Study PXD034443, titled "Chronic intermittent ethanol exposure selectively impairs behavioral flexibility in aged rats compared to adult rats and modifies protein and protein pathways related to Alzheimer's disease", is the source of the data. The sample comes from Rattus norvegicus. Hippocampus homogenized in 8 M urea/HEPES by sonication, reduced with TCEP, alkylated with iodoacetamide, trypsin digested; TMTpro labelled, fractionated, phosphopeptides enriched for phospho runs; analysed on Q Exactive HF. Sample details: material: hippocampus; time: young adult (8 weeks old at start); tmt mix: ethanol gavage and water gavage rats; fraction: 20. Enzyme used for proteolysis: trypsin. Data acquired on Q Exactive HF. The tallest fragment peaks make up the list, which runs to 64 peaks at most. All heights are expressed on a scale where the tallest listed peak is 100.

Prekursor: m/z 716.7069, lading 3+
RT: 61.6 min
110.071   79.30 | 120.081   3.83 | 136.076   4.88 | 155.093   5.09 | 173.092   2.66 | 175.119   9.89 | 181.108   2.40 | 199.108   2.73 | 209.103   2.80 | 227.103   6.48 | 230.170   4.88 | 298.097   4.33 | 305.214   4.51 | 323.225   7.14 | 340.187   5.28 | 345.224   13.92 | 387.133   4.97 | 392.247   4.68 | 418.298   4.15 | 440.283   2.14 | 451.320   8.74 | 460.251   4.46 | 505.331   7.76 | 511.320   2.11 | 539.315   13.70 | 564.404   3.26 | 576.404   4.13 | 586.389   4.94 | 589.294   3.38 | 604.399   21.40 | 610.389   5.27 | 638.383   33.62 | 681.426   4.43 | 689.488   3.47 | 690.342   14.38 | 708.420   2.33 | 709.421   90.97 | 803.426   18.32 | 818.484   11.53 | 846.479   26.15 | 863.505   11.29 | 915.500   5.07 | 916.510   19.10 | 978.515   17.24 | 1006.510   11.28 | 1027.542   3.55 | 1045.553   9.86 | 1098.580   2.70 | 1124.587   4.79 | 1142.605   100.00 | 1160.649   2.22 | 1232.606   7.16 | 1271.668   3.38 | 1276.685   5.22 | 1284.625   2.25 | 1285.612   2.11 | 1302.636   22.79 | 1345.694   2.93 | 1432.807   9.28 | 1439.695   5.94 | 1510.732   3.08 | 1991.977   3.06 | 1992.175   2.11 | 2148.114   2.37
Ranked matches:
#1 [TMTpro]-SFVAHC[Carbamidomethyl]PELLTEDAVR	99%
Matched intensity: 82% | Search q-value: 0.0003 | Measured neutral mass: 2147.099 Da
Interpreted peaks: 110.07: imm. H, 120.08: imm. F, 175.12: y1, 181.11: int AH-CO, 199.11: int PE-CO, 209.10: int AH, 227.10: int PE, 298.10: int HC[Carbamidomethyl], 305.21: whole tag, 340.19: int PEL, 345.22: y3, 387.13: int C[Carbamidomethyl]PE, 392.25: b1, 460.25: y4, 511.32: a2, 539.32: b2, 589.29: y5, 610.39: a3, 638.38: b3, 681.43: a4, 690.34: y6, 709.42: b4, 803.43: y7, 818.48: a5, 846.48: b5, 916.51: y8, 978.52: a6, 1006.51: b6, 1027.54: y9-H2O, 1045.55: y9, 1124.59: y10-H2O, 1142.61: y10, 1232.61: b8, 1284.63: y11-H2O, 1285.61: y11-NH3, 1302.64: y11, 1345.69: b9, 1439.70: y12, 1510.73: y13, 2148.11: precursor